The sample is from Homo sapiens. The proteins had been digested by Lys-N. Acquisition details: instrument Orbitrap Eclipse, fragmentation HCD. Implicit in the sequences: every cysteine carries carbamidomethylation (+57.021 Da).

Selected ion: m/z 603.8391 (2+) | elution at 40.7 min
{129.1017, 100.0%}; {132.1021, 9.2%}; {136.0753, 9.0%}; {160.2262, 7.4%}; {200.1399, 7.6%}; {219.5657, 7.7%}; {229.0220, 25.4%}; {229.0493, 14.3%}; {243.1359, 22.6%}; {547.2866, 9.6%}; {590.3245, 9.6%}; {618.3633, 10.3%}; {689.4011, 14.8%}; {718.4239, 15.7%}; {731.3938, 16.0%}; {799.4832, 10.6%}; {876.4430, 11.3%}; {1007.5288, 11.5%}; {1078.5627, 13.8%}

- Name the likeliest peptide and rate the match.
  KAYINKVEEL (99%)

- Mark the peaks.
  132.1021  y1 +L
731.3938  y6
1007.5288  y8 +YI
1078.5627  y9 +A
200.1399  b2 +KA
590.3245  b5 +YIN
718.4239  b6 +K
243.1359  y2-H2O
799.4832  b7-H2O
136.0753  imm(Y)